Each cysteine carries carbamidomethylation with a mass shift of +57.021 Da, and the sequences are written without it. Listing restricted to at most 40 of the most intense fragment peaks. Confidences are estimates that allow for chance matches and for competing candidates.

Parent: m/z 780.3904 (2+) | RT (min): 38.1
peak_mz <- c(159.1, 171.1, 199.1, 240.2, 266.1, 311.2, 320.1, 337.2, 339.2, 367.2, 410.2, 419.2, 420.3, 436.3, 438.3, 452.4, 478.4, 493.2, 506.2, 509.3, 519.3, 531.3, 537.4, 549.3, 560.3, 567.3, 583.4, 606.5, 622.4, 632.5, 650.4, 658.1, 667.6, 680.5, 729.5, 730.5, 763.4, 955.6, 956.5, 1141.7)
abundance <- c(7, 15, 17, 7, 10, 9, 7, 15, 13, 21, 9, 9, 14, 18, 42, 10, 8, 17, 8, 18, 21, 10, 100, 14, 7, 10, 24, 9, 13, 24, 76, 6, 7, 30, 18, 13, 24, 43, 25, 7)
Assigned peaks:
531.3 → y5
632.5 → y6
729.5 → y7
955.6 → y9
478.4 → y9²⁺
1141.7 → y10
419.2 → b4
159.1 → Imm-W
956.5 → y9 isotope
Best candidate: VGFDWPEPTAALEK 90%
Elemental formula: C73H106N16O22 | Calculated mass: 1558.7668 Da | Explained intensity: 20% | Bonds covered: 5 of 13 | Observed mass: 1558.766 Da | Residues whose order the peaks leave open: V1-D4, P6-E7, A10-K14

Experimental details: Conditions of this sample: organism: enrichment culture (Acetobacterium wieringae and Comamonas sp.); material: cells; medium: H2/bicarbonate minimal medium; treatment: isoprene; time: 10 days. The sample was digested using trypsin. Fragment spectra were generated by HCD and measured on Orbitrap Fusion Lumos. Fragments were measured at unit resolution, so match them within 0.5 m/z.